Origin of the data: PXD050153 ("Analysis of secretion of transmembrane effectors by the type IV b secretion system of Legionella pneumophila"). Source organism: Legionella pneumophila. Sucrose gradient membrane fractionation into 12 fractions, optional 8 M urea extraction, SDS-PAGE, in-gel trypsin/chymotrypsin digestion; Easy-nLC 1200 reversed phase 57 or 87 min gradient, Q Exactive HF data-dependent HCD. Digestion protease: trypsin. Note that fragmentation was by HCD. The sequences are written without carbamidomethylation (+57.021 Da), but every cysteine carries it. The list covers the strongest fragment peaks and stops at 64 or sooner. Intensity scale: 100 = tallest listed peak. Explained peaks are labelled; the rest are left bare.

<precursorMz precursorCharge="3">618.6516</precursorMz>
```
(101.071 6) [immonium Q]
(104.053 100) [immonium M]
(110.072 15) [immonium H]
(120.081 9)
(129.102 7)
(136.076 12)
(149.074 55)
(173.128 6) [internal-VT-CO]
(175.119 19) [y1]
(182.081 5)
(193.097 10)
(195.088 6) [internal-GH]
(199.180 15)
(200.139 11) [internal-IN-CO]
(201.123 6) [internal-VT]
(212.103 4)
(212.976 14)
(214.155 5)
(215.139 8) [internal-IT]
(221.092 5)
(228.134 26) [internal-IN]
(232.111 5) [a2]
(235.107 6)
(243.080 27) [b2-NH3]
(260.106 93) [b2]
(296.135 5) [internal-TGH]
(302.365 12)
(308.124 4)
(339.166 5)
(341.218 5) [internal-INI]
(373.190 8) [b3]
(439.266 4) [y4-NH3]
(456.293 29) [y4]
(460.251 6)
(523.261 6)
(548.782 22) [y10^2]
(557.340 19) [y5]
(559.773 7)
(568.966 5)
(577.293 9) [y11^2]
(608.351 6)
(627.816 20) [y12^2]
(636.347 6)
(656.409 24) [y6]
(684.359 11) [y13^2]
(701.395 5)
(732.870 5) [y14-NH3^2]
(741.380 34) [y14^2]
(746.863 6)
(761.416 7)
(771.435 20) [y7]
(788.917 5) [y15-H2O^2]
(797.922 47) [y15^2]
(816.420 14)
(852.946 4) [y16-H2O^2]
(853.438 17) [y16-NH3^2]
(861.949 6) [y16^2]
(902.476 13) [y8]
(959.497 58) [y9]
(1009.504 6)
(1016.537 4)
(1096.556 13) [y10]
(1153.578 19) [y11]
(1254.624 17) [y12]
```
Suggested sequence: MQINITGHGMDVTPALR, probability 99%
Molecular formula: C78H132N24O24S2
Precursor error: +2.3 ppm
Bond coverage: 14 of 16
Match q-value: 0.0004
Measured neutral mass: 1852.933 Da